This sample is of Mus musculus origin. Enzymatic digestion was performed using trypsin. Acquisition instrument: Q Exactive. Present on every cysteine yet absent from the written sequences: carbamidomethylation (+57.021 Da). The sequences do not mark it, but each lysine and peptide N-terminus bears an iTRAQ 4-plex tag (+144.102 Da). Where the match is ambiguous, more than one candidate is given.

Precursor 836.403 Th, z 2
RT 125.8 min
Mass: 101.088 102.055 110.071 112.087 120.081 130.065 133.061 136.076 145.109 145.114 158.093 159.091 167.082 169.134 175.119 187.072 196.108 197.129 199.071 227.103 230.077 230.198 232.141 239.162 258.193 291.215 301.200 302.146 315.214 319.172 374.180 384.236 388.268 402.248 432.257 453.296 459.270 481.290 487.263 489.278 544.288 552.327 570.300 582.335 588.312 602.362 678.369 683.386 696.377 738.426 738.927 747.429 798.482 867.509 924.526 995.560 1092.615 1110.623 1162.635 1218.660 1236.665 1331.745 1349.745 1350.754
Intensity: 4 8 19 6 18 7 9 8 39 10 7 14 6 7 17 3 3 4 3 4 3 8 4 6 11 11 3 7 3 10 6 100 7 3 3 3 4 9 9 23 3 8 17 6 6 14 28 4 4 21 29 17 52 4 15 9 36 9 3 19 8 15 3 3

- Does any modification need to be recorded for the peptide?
  Yes, the peptide is modified: phosphorylation on S3 and phosphorylation on S7.

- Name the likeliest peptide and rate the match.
  * LGS[Phospho]PAGS[Phospho]PVLGISGR | 0.99

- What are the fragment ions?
    112.087 imm(R-NH3)
  145.109 cleaved tag
  158.093 y1-NH3
  169.134 int. PV-CO
  175.119 y1
  197.129 int. PV
  230.198 a1
  232.141 y2
  258.193 b1
  302.146 y3-NH3
  315.214 b2
  319.172 y3
  384.236 b3-H3PO4
  432.257 y4
  481.290 b4-H3PO4
  489.278 y5
  552.327 b5-H3PO4
  602.362 y6
  798.482 y8
  867.509 y9-H3PO4
  924.526 y10-H3PO4
  995.560 y11-H3PO4
  1092.615 y12-H3PO4